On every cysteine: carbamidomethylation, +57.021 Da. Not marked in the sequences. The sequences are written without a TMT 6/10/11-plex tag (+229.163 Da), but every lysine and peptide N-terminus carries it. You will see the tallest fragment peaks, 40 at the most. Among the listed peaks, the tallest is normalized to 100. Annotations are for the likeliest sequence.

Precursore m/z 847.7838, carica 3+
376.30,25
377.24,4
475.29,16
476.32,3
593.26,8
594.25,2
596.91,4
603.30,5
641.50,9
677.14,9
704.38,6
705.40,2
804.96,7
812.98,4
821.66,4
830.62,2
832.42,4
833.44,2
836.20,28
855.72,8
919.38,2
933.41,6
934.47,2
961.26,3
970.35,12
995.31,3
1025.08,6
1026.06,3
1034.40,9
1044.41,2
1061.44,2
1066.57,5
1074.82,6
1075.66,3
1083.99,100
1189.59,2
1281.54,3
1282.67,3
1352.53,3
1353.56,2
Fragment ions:
376.30 → y1 +K
475.29 → y2 +V
603.30 → y3 +Q
704.38 → y4 +T
832.42 → y5 +Q
933.41 → y6 +T
1061.44 → y7 +Q
1189.59 → y8 +Q
593.26 → b3 +DTF
995.31 → b7
1066.57 → b8 +A
1281.54 → b11 +SGA
641.50 → b11^2
1352.53 → b12 +A
677.14 → b12^2
804.96 → b14^2 +QQ
855.72 → b15^2 +T
919.38 → b16^2 +Q
970.35 → b17^2 +T
1034.40 → b18^2 +Q
1083.99 → b19^2 +V
596.91 → b10-18^2
1025.08 → b18-18^2
377.24 → y1 isotope
476.32 → y2 isotope
594.25 → b3 isotope
705.40 → y4 isotope
833.44 → y5 isotope
934.47 → y6 isotope
1353.56 → b12 isotope
Best match: DTFPSAFASGAAQQTQTQVK
Posterior probability: 0.99
Chemical formula: C106[13C]8H179N27[15N]2O36
Bonds covered: 12 of 19
Taxon: Mus musculus
Measured neutral mass: 2540.330 Da
Order taken from the database: D1-F3, P4-F7, S9-A11

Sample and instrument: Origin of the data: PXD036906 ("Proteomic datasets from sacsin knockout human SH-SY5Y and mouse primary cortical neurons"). The sample was taken from Mus musculus. Proteolysis: trypsin. Precursors were fragmented using CID. Fragment m/z values are accurate only to about 0.5.